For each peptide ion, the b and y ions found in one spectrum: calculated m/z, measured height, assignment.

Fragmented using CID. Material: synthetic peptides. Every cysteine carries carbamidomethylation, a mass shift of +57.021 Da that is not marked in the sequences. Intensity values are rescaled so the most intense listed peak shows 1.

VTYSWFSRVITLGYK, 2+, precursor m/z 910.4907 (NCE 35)
310.176;0.10(y2+) 364.187;0.01(b3+) 367.198;0.35(y3+) 397.245;0.01(y7++)
451.219;0.03(b4+) 475.295;0.01(y8++) 480.282;0.22(y4+) 514.253;0.05(b8++)
563.788;0.05(b9++) 581.329;0.59(y5+) 592.345;0.05(y10++) 620.330;0.04(b10++)
637.298;0.03(b5+) 670.854;0.06(b11++) 685.385;0.10(y11++) 694.413;0.17(y6+)
727.396;0.06(b12++) 728.901;0.23(y12++) 755.906;0.08(b13++) 784.366;0.04(b6+)
793.482;0.16(y7+) 810.433;0.51(y13++) 837.438;0.09(b14++) 860.956;0.22(y14++)
871.398;0.11(b7+) 949.583;0.11(y8+) 1027.500;0.26(b8+) 1036.615;0.28(y9+)
1126.568;0.31(b9+) 1183.683;0.33(y10+) 1239.652;1.00(b10+) 1340.700;0.30(b11+)
1369.763;0.13(y11+) 1453.784;0.72(b12+) 1456.795;0.12(y12+) 1510.805;0.42(b13+)
1619.858;0.05(y13+) 1673.869;0.33(b14+)

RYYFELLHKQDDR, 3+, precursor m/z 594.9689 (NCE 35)
175.119;0.10(y1+) 203.090;0.01(y3++) 242.121;0.01(b3++) 267.119;0.01(y4++)
290.146;0.32(y2+) 315.655;0.01(b4++) 320.172;0.01(b2+) 331.167;0.04(y5++)
380.177;0.01(b5++) 399.696;0.22(y6++) 405.173;0.05(y3+) 456.238;0.06(y7++)
483.235;0.05(b3+) 493.261;0.05(b7++) 512.780;0.25(y8++) 533.231;0.23(y4+)
561.790;0.07(b8++) 577.302;0.62(y9++) 625.838;0.31(b9++) 630.303;0.05(b4+)
650.836;0.02(y10++) 661.326;0.32(y5+) 689.867;0.13(b10++) 732.367;0.06(y11++)
747.380;0.83(b11++) 759.346;0.22(b5+) 798.385;0.16(y6+) 804.894;1.00(b12++)
813.899;0.08(y12++) 872.430;0.17(b6+) 911.469;0.02(y7+) 985.514;0.34(b7+)
1024.553;0.01(y8+) 1122.573;0.07(b8+) 1153.596;0.01(y9+) 1250.668;0.01(b9+)

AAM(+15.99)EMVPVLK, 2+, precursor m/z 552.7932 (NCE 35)
260.197;0.18(y2+) 278.197;0.01(y5++) 290.117;0.02(b3+) 359.265;0.11(y3+)
408.238;0.04(y7++) 419.159;0.03(b4+) 456.318;0.19(y4+) 517.275;0.11(y9++)
649.268;0.20(b6+) 686.427;0.02(y6+) 746.321;0.06(b7+) 815.470;0.03(y7+)
845.390;0.88(b8+) 958.474;1.00(b9+)

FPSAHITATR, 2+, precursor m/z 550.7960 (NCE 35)
175.119;0.09(y1+) 245.128;0.08(b2+) 276.167;0.09(y2+) 281.171;0.01(y5++)
327.174;0.02(b6++) 332.160;0.08(b3+) 347.204;0.11(y3+) 349.701;0.21(y6++)
385.219;0.15(y7++) 403.198;0.13(b4+) 413.216;0.10(b8++) 428.735;0.38(y8++)
448.251;0.29(y4+) 463.740;0.04(b9++) 477.262;1.00(y9++) 540.257;0.42(b5+)
561.336;0.25(y5+) 653.341;0.19(b6+) 698.394;0.39(y6+) 754.388;0.05(b7+)
769.432;0.17(y7+) 825.425;0.05(b8+) 856.464;0.38(y8+) 926.473;0.05(b9+)
953.516;0.04(y9+)

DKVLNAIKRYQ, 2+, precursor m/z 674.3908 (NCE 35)
244.129;0.13(b2+) 310.140;0.07(y2+) 321.184;0.01(b6++) 343.198;0.09(b3+)
354.214;0.02(y5++) 456.282;0.11(b4+) 466.241;0.25(y3+) 503.296;0.14(y8++)
519.825;0.03(b9++) 552.830;0.38(y9++) 570.325;0.07(b5+) 594.336;0.22(y4+)
601.356;0.77(b10++) 616.877;1.00(y10++) 641.362;0.20(b6+) 707.420;0.18(y5+)
754.446;0.08(b7+) 778.457;0.21(y6+) 882.541;0.05(b8+) 892.500;0.33(y7+)
1005.584;0.31(y8+) 1038.642;0.05(b9+) 1104.652;0.13(y9+) 1201.705;0.25(b10+)
1232.747;0.01(y10+)

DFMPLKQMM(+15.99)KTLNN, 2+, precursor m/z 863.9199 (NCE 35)
247.104;0.01(y2+) 263.103;0.02(b2+) 360.188;0.04(y3+) 394.143;0.02(b3+)
434.207;0.01(y7++) 461.235;0.04(y4+) 491.196;0.02(b4+) 496.241;0.01(b8++)
498.236;0.01(y8++) 562.284;0.03(y9++) 569.758;0.03(b9++) 589.330;0.04(y5+)
604.280;0.02(b5+) 667.352;0.21(y11++) 684.330;0.07(b11++) 732.375;0.27(b6+)
732.872;0.27(y12++) 736.366;0.05(y6+) 740.872;0.18(b12++) 797.893;1.00(b13++)
806.406;0.66(y13++) 867.406;0.01(y7+) 991.474;0.06(b8+) 995.465;0.06(y8+)
1123.560;0.03(y9+) 1138.509;0.06(b9+) 1236.644;0.04(y10+) 1266.604;0.04(b10+)
1333.697;0.06(y11+) 1367.652;0.10(b11+) 1464.737;0.01(y12+) 1480.736;0.02(b12+)
1594.779;0.02(b13+)

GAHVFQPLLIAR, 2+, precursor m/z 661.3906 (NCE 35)
246.156;0.01(y2+) 266.125;0.19(b3+) 320.664;0.01(b6++) 359.240;0.02(y3+)
365.193;0.24(b4+) 369.190;0.01(b7++) 425.732;0.03(b8++) 472.324;0.03(y4+)
479.298;0.02(y8++) 482.274;0.02(b9++) 512.262;0.14(b5+) 574.335;0.02(b11++)
585.408;0.04(y5+) 597.361;0.49(y10++) 640.320;0.29(b6+) 682.461;0.34(y6+)
737.373;0.02(b7+) 810.520;0.22(y7+) 850.457;0.03(b8+) 957.588;1.00(y8+)
963.541;0.03(b9+) 1056.656;0.18(y9+) 1076.625;0.03(b10+) 1147.662;0.02(b11+)
1193.715;0.01(y10+) 1264.752;0.01(y11+)

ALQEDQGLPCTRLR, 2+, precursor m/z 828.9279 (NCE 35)
288.203;0.01(y2+) 313.187;0.01(b3+) 442.230;0.01(b4+) 444.304;0.01(y3+)
458.263;0.01(y7++) 486.774;0.02(y8++) 545.352;0.01(y4+) 550.803;1.00(y9++)
557.257;0.01(b5+) 608.317;0.07(y10++) 672.838;0.02(y11++) 685.315;0.01(b6+)
685.330;0.01(b12++) 705.382;0.01(y5+) 736.867;0.02(y12++) 742.337;0.11(b7+)
793.409;0.02(y13++) 802.435;0.10(y6+) 855.421;0.02(b8+) 915.519;0.01(y7+)
952.473;0.01(b9+) 972.541;0.02(y8+) 1100.599;0.02(y9+) 1112.504;0.01(b10+)
1213.552;0.01(b11+) 1215.626;0.01(y10+) 1344.669;0.01(y11+) 1369.653;0.02(b12+)
1472.727;0.01(y12+) 1482.737;0.04(b13+)

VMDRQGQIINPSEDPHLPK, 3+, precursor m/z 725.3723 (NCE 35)
244.166;0.11(y2+) 296.184;0.04(y5++) 344.166;0.01(b6++) 346.143;0.01(b3+)
353.698;0.01(y6++) 357.250;0.05(y3+) 408.195;0.04(b7++) 418.219;0.01(y7++)
461.735;0.02(y8++) 464.737;0.27(b8++) 494.309;0.02(y4+) 502.244;0.04(b4+)
510.261;0.76(y9++) 521.279;0.25(b9++) 567.283;0.29(y10++) 578.301;0.39(b10++)
591.361;0.35(y5+) 623.825;0.13(y11++) 626.827;0.06(b11++) 630.303;0.04(b5+)
670.343;0.05(b12++) 680.367;0.07(y12++) 687.324;0.04(b6+) 706.388;0.10(y6+)
734.864;0.01(b13++) 744.396;0.02(y13++) 772.907;0.03(y14++) 792.378;0.15(b14++)
815.383;0.22(b7+) 835.431;0.11(y7+) 909.434;0.17(b16++) 914.987;0.03(y16++)
922.463;0.12(y8+) 928.467;0.49(b8+) 965.976;1.00(b17++) 972.500;0.10(y17++)
1014.502;0.02(b18++) 1019.516;0.97(y9+) 1038.021;0.03(y18++) 1041.551;0.41(b9+)
1133.559;0.56(y10+) 1155.594;0.39(b10+) 1246.643;0.05(y11+) 1252.647;0.02(b11+)
1359.727;0.01(y12+) 1468.721;0.01(b13+) 1583.748;0.03(b14+)